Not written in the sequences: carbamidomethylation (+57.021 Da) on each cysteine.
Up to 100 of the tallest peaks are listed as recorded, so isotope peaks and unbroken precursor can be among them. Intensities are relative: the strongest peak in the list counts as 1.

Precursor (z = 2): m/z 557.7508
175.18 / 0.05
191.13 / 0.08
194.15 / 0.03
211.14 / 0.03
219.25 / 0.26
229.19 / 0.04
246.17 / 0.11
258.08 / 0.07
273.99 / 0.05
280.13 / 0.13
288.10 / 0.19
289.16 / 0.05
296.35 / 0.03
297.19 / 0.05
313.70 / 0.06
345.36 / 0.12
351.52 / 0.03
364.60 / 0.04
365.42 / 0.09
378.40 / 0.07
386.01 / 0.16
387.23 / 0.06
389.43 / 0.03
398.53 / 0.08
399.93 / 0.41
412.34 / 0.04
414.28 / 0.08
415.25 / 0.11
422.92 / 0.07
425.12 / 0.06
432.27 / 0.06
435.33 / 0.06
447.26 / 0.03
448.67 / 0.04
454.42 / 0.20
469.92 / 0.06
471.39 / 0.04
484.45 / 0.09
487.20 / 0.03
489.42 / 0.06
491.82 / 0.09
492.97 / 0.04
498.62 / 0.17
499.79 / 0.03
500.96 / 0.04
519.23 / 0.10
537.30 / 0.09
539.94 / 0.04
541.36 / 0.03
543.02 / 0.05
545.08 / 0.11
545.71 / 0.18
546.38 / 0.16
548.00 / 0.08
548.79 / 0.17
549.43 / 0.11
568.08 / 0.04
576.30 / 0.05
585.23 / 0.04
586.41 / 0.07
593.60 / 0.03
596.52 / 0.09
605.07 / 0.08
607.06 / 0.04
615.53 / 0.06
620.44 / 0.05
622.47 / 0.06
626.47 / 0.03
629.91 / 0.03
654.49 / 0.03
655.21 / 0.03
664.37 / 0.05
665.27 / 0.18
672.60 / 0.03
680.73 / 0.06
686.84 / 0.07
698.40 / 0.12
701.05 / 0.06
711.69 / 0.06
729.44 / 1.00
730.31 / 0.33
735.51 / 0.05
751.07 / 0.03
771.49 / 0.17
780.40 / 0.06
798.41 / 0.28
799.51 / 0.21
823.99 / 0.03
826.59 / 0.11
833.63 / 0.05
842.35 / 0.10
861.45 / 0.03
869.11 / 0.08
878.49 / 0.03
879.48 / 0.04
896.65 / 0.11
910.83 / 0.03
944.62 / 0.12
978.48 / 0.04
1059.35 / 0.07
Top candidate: M[Oxidation]AS[Phospho]PISSVAR
Match confidence: 0.99
PTMs: oxidation on M1 and phosphorylation on S3; Calculated monoisotopic mass: 1113.4890 Da; Explained intensity: 49%; Bonds covered: 8 of 9; Order not fixed by the main ion series: P4-I5
Fragment annotation:
175.18	y1
191.13	a2
219.25	b2
229.19	y2-NH3
246.17	y2
288.10	b3-H3PO4
345.36	y3
365.42	y7++
386.01	b3
399.93	y8-H3PO4++
414.28	y4-H2O
415.25	y4-NH3
432.27	y4
484.45	y9++
519.23	y5
548.79	precursor-H2O++
585.23	b6-H3PO4
596.52	b5
665.27	b6-H2O
729.44	y7
730.31	y7 M+1
771.49	b8-H3PO4
798.41	y8-H3PO4
842.35	b9-H3PO4
878.49	y8-H2O
879.48	y8-NH3
896.65	y8

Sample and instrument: The study asks which phosphorylation events depend on the kinase TAR1 in Chlamydomonas reinhardtii under photoautotrophic nitrogen-deficient conditions with air containing 5% CO2. Wild type, the tar1-1 mutant and a third line (C1, probably a complemented line) were sampled at 0, 0.5 and 6 h, with four replicates each, for phosphoproteomics. Recorded for this sample: organism: Chlamydomonas reinhardtii; material: cells; genotype: wild type; medium: photoautotrophic, nitrogen-deficient, air with 5% CO2. Digestion protease: trypsin. What were the spectra measured on? LTQ Orbitrap. Expect fragment mass errors of up to 0.5 m/z.